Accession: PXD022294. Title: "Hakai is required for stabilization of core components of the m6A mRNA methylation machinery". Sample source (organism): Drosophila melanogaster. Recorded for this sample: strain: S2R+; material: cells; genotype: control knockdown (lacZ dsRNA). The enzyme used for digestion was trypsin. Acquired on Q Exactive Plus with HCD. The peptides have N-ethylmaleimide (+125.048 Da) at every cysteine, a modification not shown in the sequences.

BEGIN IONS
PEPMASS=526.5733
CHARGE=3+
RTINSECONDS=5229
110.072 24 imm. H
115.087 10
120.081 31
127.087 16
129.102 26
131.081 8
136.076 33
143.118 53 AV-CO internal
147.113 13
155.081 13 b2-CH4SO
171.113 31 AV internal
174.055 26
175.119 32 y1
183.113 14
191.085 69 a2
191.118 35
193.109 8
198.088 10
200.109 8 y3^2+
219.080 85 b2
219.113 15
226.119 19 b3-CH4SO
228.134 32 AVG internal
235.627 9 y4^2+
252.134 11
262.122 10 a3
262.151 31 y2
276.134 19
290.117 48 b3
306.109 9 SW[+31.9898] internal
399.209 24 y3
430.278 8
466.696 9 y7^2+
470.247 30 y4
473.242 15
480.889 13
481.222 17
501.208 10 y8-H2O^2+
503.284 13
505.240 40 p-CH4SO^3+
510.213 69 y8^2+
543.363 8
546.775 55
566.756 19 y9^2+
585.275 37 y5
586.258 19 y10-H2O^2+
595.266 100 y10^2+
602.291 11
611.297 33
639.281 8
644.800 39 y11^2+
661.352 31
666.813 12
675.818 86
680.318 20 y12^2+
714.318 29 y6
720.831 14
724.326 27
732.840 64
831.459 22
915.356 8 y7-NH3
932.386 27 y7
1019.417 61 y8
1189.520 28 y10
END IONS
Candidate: M[+15.9949]AAVGLSW[+31.9898]EDAHSR [good]
Modifications: oxidation on M1 and dioxidation on W8; Chemical formula: C65H100N20O24S; Error: +2.6 ppm; Backbone bonds with an ion: 12 of 13; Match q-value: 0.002; Precursor neutral mass: 1576.698 Da